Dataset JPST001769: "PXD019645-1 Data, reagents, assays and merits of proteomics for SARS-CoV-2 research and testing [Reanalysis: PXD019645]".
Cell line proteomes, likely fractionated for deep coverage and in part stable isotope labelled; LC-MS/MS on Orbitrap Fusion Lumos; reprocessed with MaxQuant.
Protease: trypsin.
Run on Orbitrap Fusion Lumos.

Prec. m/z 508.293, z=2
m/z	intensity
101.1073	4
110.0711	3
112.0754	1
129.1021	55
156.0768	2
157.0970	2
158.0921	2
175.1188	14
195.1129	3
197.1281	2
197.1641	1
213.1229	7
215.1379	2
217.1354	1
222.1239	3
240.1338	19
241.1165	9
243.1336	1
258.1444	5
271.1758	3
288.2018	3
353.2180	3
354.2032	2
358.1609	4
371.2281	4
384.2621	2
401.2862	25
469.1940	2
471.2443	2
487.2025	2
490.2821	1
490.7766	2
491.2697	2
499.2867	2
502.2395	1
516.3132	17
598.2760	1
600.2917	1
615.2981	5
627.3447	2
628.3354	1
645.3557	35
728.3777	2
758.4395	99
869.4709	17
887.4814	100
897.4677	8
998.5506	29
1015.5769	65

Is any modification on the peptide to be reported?
Negative.

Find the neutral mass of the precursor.
Result 1014.571 Da; calc: (m/z − 1.00728) × 2.

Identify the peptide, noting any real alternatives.
KEIEDLLR, 99%

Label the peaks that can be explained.
101.1073 is a1; 158.0921 is y1-17; 175.1188 is y1; 215.1379 is int EI-28; 240.1338 is b2-18; 241.1165 is b2-17; 243.1336 is int EI; 258.1444 is b2; 271.1758 is y2-17; 288.2018 is y2; 353.2180 is b3-18; 354.2032 is b3-17; 358.1609 is int IED; 371.2281 is b3; 384.2621 is y3-17; 401.2862 is y3; 471.2443 is int IEDL; 487.2025 is int EIED; 499.2867 is parent-18^2; 516.3132 is y4; 598.2760 is b5-17; 615.2981 is b5; 627.3447 is y5-18; 628.3354 is y5-17; 645.3557 is y5; 728.3777 is b6; 758.4395 is y6; 869.4709 is y7-18; 887.4814 is y7; 1015.5769 is parent

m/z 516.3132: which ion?
The peak at m/z 516.3132 is y4: the last 4 residues (DLLR), charge 1+.

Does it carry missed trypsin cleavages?
Count: 1. Location: after K1.